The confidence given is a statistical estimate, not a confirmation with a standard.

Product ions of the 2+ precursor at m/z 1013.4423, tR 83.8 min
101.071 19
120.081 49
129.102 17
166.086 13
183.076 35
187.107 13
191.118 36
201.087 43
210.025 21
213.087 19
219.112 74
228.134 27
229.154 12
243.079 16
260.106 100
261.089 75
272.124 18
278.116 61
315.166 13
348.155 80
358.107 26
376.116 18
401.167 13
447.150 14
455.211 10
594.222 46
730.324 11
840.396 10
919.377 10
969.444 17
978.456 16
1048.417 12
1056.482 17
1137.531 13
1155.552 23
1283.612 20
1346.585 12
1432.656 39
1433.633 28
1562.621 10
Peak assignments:
278.116 → y2 +QM
978.456 → y8
1432.656 → y12
219.112 → b2 +FA
348.155 → b3 +E
594.222 → b5 +MD
919.377 → b8 +PDL
1048.417 → b9 +E
1433.633 → b12 +KQE
260.106 → y2-18
261.089 → y2-17
191.118 → a2
183.076 → internal AE-18
187.107 → internal SV
201.087 → internal AE
213.087 → internal DP
228.134 → internal VQ
315.166 → internal SVQ
358.107 → internal EMD-18
376.116 → internal EMD
447.150 → internal AEMD
455.211 → internal PDLE
101.071 → imm(Q)
120.081 → imm(F)
Suggested sequence: FAEMDPDLEKQEESVQM
How sure: highly likely
PTMs: none
Elemental formula: C85H132N20O33S2
Theoretical neutral mass: 2024.8707 Da
Precursor error: -0.3 ppm
Intensity explained: 78%
Measured neutral mass: 2024.870 Da

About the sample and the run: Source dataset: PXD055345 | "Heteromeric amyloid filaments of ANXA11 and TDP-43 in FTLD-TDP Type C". Species: Homo sapiens. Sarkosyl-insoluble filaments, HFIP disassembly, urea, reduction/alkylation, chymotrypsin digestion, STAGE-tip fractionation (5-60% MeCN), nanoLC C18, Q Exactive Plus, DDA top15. The digest was prepared with chymotrypsin. Run on Q Exactive Plus, fragmented with HCD.